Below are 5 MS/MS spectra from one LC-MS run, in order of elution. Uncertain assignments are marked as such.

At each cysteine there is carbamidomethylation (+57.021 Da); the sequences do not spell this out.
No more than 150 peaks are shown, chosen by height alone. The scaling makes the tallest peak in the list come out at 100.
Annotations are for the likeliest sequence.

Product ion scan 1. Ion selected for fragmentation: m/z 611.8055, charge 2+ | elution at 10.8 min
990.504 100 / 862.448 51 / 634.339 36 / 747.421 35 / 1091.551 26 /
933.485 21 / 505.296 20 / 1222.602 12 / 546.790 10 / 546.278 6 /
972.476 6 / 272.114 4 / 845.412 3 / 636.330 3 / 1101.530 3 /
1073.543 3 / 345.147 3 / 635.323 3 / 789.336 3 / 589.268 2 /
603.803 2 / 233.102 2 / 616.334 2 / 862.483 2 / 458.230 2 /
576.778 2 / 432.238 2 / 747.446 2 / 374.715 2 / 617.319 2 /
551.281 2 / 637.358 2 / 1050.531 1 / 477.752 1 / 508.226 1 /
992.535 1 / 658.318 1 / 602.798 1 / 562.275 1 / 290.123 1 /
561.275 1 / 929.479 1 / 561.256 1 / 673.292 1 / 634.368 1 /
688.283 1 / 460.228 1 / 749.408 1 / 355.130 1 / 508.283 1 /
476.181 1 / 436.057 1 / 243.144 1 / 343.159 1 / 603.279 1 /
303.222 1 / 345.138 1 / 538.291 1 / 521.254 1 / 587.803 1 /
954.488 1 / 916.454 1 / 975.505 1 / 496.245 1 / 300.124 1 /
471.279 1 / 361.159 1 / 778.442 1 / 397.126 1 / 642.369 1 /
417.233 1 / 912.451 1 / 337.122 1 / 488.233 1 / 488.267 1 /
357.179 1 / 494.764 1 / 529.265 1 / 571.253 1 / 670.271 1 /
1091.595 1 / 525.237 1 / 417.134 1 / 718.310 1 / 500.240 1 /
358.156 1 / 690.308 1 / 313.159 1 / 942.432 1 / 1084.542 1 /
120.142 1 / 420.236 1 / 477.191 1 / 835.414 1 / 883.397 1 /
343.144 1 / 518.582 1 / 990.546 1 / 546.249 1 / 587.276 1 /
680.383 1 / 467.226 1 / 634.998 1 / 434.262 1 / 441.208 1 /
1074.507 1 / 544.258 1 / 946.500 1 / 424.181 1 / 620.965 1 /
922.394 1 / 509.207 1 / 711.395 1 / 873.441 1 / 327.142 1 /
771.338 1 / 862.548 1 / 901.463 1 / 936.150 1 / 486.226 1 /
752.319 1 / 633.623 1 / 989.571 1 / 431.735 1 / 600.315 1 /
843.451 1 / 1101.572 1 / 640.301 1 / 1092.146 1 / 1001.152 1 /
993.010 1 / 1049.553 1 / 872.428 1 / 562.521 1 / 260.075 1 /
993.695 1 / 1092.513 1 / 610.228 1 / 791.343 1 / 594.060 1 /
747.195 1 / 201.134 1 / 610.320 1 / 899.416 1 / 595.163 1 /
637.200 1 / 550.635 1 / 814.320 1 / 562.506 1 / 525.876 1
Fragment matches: 634.339 [y5], 747.421 [y6 +L], 990.504 [y8 +EN], 1091.551 [y9 +T], 546.278 [y9^2], 476.181 [b4], 589.268 [b5 +L], 616.334 [y5-18], 843.451 [y7-18], 1073.543 [y9-18], 1074.507 [y9-17], 571.253 [b5-18], 561.275 [a5], 602.798 [precursor-18^2], 603.279 [precursor-17^2], 357.179 [int ENL]
Candidate: MTENLPFSQR
Probability correct: 0.80
Runners-up: none found

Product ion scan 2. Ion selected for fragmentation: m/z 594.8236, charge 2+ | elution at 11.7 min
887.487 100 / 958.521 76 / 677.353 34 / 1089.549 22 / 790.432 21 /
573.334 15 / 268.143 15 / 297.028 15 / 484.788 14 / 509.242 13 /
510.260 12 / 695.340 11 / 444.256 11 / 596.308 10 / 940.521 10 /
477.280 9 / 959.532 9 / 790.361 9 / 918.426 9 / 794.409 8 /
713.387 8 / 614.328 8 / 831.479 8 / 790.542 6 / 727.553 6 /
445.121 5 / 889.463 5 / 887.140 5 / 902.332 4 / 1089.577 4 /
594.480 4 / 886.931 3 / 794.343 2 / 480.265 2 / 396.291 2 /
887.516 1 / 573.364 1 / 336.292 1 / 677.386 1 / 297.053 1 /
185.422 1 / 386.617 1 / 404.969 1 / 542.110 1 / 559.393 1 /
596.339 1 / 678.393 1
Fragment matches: 677.353 [y7], 790.432 [y8 +L], 887.487 [y9 +P], 958.521 [y10 +A], 940.521 [y10-18], 959.532 [y10+i]
Candidate: VMAPLAEGSSVK
Probability correct: 0.90
Runners-up: none found
Elemental formula: C51H89N13O17S
Calculated mass: 1187.6220 Da
Order not shown by the fragments: V1-M2, A6-K12

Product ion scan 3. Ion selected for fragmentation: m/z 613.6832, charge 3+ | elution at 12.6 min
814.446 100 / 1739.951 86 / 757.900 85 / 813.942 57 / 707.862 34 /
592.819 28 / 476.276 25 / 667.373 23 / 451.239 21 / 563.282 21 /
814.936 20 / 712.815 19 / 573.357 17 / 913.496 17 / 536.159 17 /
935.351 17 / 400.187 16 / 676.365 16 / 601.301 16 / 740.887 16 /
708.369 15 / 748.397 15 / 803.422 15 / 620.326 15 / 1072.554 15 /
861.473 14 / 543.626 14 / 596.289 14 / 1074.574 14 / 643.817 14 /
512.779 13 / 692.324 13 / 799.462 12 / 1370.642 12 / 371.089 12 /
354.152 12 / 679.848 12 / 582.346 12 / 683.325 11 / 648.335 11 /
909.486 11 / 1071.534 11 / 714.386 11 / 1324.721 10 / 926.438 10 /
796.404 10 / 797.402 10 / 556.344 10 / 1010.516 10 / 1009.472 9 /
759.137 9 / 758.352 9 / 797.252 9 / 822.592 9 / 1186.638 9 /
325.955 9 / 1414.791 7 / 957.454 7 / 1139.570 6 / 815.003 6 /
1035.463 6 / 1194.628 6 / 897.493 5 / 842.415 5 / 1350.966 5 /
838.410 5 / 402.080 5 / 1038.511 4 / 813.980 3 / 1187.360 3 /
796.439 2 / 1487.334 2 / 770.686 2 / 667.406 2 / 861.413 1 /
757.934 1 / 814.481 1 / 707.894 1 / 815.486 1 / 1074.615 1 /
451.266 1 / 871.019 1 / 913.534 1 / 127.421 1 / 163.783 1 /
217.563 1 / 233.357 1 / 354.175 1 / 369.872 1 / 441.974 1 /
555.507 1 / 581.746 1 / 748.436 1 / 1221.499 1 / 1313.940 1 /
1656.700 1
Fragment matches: 476.276 [y4], 714.386 [y6 +TH], 1071.534 [y9 +DKN], 592.819 [y10^2 +I], 707.862 [y12^2 +TE], 813.942 [y14^2 +LV], 1739.951 [y15 +I], 648.335 [y11-18^2], 748.397 [y13-18^2], 861.473 [y15-18^2], 708.369 [y12^2+i], 814.446 [y14^2+i]
Candidate: VILVTEIDKNTHSIEK
Probability correct: 0.90
Runners-up: none found
Elemental formula: C81H139N21O27
Calculated mass: 1838.0149 Da
Order not shown by the fragments: L3-V4, T5-E6, D8-N10, T11-H12, S13-K16

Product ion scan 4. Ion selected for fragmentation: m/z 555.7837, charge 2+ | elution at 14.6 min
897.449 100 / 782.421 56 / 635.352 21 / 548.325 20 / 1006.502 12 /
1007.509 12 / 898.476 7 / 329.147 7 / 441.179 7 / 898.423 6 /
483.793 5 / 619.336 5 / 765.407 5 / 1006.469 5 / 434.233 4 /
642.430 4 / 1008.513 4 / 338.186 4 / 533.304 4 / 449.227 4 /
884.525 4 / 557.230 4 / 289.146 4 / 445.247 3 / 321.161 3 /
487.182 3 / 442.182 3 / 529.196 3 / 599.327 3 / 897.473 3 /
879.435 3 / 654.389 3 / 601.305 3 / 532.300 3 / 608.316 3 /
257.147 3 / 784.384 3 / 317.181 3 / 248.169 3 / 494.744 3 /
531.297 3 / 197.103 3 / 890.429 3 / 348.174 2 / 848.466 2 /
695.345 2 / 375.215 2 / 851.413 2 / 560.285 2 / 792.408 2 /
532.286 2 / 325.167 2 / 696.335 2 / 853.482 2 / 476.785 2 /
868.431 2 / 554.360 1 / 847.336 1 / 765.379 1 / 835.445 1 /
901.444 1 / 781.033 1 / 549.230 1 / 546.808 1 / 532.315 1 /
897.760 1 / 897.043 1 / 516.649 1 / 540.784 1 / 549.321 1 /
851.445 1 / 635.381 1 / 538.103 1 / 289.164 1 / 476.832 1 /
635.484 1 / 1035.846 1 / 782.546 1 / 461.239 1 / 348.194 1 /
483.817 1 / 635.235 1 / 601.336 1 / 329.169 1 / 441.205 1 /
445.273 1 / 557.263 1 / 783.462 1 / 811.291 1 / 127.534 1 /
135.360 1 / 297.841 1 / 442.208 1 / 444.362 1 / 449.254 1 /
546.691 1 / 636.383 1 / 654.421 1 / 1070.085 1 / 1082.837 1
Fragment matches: 338.186 [y2 +YR], 548.325 [y4 +PL], 635.352 [y5 +S], 782.421 [y6 +F], 897.449 [y7 +D], 449.227 [y7^2], 329.147 [b3 +NVD], 321.161 [y2-17], 531.297 [y4-17], 879.435 [y7-18], 445.247 [int FSPL], 461.239 [int SPLY]
Candidate: NVDFSPLYR
Probability correct: 0.99
Runners-up: none found
Elemental formula: C51H75N13O15
Calculated mass: 1109.5506 Da
Order not shown by the fragments: N1-V2, P6-L7, Y8-R9

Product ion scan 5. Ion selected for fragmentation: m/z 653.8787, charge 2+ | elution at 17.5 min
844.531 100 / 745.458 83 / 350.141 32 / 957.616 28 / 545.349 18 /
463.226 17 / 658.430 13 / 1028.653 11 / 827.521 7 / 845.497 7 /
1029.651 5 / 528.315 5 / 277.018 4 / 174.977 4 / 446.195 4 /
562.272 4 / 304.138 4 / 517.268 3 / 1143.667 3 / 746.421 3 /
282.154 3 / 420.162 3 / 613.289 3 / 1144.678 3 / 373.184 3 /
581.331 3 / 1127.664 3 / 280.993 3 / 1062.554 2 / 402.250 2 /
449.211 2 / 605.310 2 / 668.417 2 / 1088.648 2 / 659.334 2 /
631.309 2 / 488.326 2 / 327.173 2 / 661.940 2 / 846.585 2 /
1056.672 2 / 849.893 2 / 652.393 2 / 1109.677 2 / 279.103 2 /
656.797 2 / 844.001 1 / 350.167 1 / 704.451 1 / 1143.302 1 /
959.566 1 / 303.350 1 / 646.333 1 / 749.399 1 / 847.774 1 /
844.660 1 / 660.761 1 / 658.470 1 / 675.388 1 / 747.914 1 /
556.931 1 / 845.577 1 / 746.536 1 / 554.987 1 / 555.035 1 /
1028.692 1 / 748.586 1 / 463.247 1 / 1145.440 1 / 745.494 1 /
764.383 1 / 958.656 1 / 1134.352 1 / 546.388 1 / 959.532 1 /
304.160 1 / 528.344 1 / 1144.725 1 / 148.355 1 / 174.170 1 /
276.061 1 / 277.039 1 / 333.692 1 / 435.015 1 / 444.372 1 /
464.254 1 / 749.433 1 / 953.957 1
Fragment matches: 488.326 [y4], 545.349 [y5 +G], 658.430 [y6 +L], 745.458 [y7 +S], 844.531 [y8 +V], 957.616 [y9 +I], 1028.653 [y10 +A], 1143.667 [y11 +D], 279.103 [b2 +YD], 350.141 [b3 +A], 463.226 [b4 +I], 528.315 [y5-17], 827.521 [y8-17], 631.309 [b6-18], 1029.651 [y10+i], 1144.678 [y11+i]
Candidate: YDAIVSLGTVIR
Probability correct: 0.99
Runners-up: none found
Elemental formula: C59H99N15O18
Calculated mass: 1305.7293 Da
Order not shown by the fragments: T9-R12

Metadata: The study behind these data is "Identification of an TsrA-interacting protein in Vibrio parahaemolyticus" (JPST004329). Recorded for this sample: organism: Vibrio parahaemolyticus; strain: RIMD2210633. The proteins underwent trypsin digestion.